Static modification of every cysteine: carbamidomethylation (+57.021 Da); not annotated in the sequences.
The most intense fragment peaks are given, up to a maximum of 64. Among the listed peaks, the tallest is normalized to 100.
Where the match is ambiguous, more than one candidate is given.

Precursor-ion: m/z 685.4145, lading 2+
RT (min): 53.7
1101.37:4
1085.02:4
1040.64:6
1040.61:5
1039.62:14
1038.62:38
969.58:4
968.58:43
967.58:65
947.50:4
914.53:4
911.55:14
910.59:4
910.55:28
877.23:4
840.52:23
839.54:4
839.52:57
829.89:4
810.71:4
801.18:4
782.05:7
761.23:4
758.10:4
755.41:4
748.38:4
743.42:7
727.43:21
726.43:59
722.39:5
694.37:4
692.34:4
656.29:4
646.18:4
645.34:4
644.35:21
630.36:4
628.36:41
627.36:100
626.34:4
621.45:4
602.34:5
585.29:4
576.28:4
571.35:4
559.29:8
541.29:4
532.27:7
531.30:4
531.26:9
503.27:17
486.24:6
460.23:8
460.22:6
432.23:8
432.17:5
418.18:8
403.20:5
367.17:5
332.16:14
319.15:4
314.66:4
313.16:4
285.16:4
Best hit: LAFAGALVPELLR (0.99)
Calculated monoisotopic mass: 1368.8129 Da | Error: +1.1 ppm | Intensity explained: 75% | Cleavages seen: 7 of 12 | Observed mass: 1368.814 Da | Specificity: one end was not made by the enzyme | Order taken from the database: L1-F3, E10-R13
Peaks accounted for:
b3 332.16
b4 403.20
a5 432.23
b5 460.23
a6 503.27
b6 531.26
b7-H2O 626.34
y5 627.36
y5 M+1 628.36
b7 644.35
b7 M+1 645.34
y6 726.43
y6 M+1 727.43
b8 743.42
y7 839.52
b9 840.52
y8 910.55
y9 967.58
y9 M+1 968.58
y10 1038.62
y10 M+1 1039.62

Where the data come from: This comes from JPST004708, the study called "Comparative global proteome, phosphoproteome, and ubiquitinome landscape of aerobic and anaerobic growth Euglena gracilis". Sample organism: Euglena gracilis. Experimental condition: strain: NIES-48; material: cells; treatment: aerobic; medium: nitrogen-free modified Cramer-Myers medium pH 3.5; extract: K-epsilon-GG ubiquitin remnant peptide enrichment; method: timsTOF HT, 60 min gradient, DDA. Digest: trypsin. Fragment tolerance: 0.5 m/z.